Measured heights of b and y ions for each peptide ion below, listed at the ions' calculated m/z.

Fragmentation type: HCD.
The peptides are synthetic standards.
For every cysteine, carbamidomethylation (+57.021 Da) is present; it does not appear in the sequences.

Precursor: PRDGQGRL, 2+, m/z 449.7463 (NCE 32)
132.1019 170 y1
254.1611 609 b2
277.6377 20 b5^2+
345.2245 80 y3
369.1881 410 b3
384.1990 639 b7^2+
401.2199 260 y7^2+
426.2096 110 b4
473.2831 50 y4
530.3045 849 y5
554.2681 260 b5
611.2896 340 b6
645.3315 999 y6
767.3907 50 b7

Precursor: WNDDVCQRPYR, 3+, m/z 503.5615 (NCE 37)
175.1190 289 y1
296.1717 33 y4^2+
301.1295 11 b2
338.1823 22 y2
360.2010 89 y5^2+
435.2350 411 y3
440.2163 355 y6^2+
489.7505 999 y7^2+
547.2640 733 y8^2+
591.3362 22 y4
604.7775 455 y9^2+
661.7990 833 y10^2+
719.3947 11 y5
879.4254 22 y6

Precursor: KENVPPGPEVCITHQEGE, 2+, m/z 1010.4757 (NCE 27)
205.0819 20 y2
258.1448 150 b2
372.1878 60 b3
462.1831 100 y4
471.2562 999 b4
568.3090 130 b5
599.2420 150 y5
700.2897 130 y6
722.3832 80 b7
775.3512 629 y14^2+
779.8878 90 b14^2+
813.3737 40 y7
843.9171 310 b15^2+
908.4384 350 b16^2+
936.9491 210 b17^2+
946.4282 60 y17^2+
973.4044 70 y8
1047.5470 50 b10
1072.4728 30 y9
1207.5776 30 b11
1298.5681 40 y11
1320.6616 30 b12
1355.5896 100 y12
1452.6423 140 y13
1549.6952 290 y14

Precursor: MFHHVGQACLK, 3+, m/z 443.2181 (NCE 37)
147.1128 430 y1
260.1969 320 y2
279.1162 30 b2
416.1751 380 b3
419.1949 90 b7^2+
420.2275 360 y3
456.7396 270 y8^2+
491.2646 410 y4
553.2340 90 b4
619.3232 90 y5
652.3024 40 b5
676.3447 999 y6
775.4131 549 y7
912.4720 470 y8

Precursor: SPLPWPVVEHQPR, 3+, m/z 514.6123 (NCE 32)
175.1190 40 y1
185.0921 450 b2
269.1483 60 y4^2+
272.1717 70 y2
298.1761 140 b3
383.2037 110 y6^2+
400.2303 70 y3
432.7379 40 y7^2+
481.2643 869 y8^2+
537.2892 140 y4
574.3040 260 y9^2+
581.3082 20 b5
622.8304 270 y10^2+
666.3318 190 y5
679.3724 80 y11^2+
765.4002 250 y6
864.4686 90 y7
961.5214 999 y8
1147.6007 60 y9

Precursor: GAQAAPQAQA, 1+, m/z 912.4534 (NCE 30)
218.1135 106 y2
257.1244 200 b3
328.1616 552 b4
399.1987 540 b5
417.2092 141 y4
496.2514 823 b6
624.3100 999 b7
695.3471 823 b8
823.4057 470 b9

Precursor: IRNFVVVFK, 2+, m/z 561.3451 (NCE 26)
147.1128 400 y1
294.1812 729 y2
365.2239 110 b6^2+
393.2496 180 y3
414.7581 80 b7^2+
492.3181 30 y4
630.3722 140 b5
729.4406 529 b6
828.5090 999 b7
852.4978 70 y7
975.5775 490 b8

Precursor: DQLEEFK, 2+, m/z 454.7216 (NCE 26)
147.1128 180 y1
244.0928 649 b2
294.1812 380 y2
357.1768 50 b3
397.2082 10 y6^2+
423.2238 150 y3
486.2195 10 b4
552.2664 430 y4
665.3505 999 y5

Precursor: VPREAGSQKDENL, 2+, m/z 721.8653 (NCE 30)
246.1448 176 y2
353.2296 59 b3
477.2618 118 b9^2+
482.2722 59 b4
534.7753 705 b10^2+
553.3093 176 b5
599.2966 999 b11^2+
610.3307 118 b6
618.3093 176 y5
623.8047 59 y11^2+
656.3180 881 b12^2+
672.3311 294 y12^2+
697.3628 176 b7
825.4213 529 b8
953.5163 353 b9
1068.5432 235 b10
1197.5858 118 b11

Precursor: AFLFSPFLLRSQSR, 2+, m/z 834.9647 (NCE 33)
175.1190 398 y1
219.1128 999 b2
262.1510 82 y2
332.1969 897 b3
390.2096 41 y3
430.2591 41 y7^2+
477.2416 245 y4
479.2653 102 b4
552.3196 347 y9^2+
566.2973 102 b5
595.8356 235 y10^2+
633.3427 41 y5
669.3699 265 y11^2+
704.3928 20 b12^2+
725.9119 275 y12^2+
746.4268 31 y6
799.4461 122 y13^2+
810.4185 20 b7
859.5108 41 y7
1006.5792 20 y8
1103.6320 214 y9
1190.6641 153 y10
1192.6877 71 b10
1337.7324 102 y11
1407.7783 41 b12
1494.8103 163 b13